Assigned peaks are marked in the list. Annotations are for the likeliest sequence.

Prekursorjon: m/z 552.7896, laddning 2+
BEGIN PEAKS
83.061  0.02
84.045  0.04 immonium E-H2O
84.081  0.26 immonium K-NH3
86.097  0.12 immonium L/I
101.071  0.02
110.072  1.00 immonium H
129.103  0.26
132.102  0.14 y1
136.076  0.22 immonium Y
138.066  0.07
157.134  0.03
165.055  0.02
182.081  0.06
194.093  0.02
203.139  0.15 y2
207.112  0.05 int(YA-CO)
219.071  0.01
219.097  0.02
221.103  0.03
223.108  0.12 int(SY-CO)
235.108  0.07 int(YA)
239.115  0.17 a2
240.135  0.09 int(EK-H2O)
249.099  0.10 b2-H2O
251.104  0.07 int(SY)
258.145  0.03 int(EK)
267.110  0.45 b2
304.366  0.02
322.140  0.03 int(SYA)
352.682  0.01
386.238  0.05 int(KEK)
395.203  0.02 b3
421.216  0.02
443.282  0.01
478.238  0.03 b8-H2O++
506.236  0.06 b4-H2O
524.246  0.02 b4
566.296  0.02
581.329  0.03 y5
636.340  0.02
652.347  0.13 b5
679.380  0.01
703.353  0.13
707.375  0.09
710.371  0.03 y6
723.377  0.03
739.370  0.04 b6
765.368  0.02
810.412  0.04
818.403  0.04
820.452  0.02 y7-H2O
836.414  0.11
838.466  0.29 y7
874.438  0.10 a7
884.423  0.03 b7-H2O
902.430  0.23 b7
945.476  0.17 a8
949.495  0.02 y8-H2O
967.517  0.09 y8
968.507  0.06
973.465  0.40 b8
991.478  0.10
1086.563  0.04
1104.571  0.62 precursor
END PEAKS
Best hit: HEKEKSYAL (confidence 0.99)
Modified residues: none
Theoretical neutral mass: 1103.5611 Da
Precursor error: +3.2 ppm
Bonds covered: 8 of 8
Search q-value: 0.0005
Measured neutral mass: 1103.565 Da
Residues the ladder does not order: none

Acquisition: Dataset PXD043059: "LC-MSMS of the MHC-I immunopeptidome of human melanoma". The biological material was derived from Homo sapiens. Conditions of this sample: extract: MHC class I immunoprecipitated peptides. Which protease was used? None; the peptides were measured undigested. Which instrument? orbitrap.